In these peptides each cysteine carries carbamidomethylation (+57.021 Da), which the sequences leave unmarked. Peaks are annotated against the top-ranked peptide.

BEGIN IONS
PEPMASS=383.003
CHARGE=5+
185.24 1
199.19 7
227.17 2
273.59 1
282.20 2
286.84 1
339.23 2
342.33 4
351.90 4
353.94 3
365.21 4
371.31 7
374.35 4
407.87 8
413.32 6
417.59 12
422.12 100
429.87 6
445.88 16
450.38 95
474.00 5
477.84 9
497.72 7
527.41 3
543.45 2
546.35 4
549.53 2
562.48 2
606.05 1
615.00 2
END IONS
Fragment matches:
546.35: y4
342.33: y5++
477.84: y8++
527.41: y9++
227.17: b2
429.87: b8++
365.21: y3-H2O
199.19: a2
Peptide call: LIGHGQDHVGTLHYTPR[+10.0083] (secure, 99%)
Cleavages seen: 5 of 16
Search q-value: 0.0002
Protein's organism: Staphylococcus aureus
Precursor neutral mass: 1909.979 Da

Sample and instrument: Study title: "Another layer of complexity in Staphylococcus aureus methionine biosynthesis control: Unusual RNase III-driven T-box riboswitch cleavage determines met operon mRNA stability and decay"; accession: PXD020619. Organism(s): Staphylococcus aureus subsp. aureus str. Newman. The proteins were cleaved with trypsin. MS2 resolution: low (0.5 m/z tolerance).